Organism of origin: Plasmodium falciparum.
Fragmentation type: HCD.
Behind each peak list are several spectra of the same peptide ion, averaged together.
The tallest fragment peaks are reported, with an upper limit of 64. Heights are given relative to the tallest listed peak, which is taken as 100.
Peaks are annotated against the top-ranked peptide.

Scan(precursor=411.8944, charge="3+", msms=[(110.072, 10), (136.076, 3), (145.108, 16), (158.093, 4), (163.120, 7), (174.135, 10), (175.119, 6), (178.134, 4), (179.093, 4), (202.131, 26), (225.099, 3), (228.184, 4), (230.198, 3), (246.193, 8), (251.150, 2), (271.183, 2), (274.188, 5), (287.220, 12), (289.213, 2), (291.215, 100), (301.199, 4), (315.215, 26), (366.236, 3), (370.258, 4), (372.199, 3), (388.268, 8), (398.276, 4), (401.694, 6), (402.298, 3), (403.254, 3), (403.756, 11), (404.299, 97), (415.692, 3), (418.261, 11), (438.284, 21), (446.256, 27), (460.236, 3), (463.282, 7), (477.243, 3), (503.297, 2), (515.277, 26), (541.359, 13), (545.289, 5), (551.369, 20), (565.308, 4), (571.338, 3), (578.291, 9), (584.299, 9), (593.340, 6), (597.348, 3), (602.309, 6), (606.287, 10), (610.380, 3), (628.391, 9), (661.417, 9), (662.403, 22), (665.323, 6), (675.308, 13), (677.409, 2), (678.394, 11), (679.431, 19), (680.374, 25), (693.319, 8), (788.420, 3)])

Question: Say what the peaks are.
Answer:
y1 +K(itraq4)	291.215
y2 +I	404.299
y3 +H	541.359
y3^2+	271.183
y4 +S	628.391
y5 +C(cam)	788.420
y6^2+ +M	460.236
b1 +(itraq4)-G	202.131
b2 +I	315.215
b3 +M	446.256
b4 +C(cam)	606.287
b5 +S	693.319
b6^2+ +H	415.692
y1-NH3	274.188
y4-H2O	610.380
b5-H2O	675.308
a1	174.135
a2	287.220
a3	418.261
a4	578.291
a5	665.323
internal-SH	225.099
internal-HI	251.150
imm. H	110.072
tag ion	145.108

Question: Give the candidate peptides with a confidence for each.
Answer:
  (itraq4)-GIMC(cam)SHIK(itraq4) - 0.99

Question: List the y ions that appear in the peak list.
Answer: y1, y2, y3, y4, y5 and y6.

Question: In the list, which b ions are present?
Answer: b1, b2, b3, b4, b5 and b6.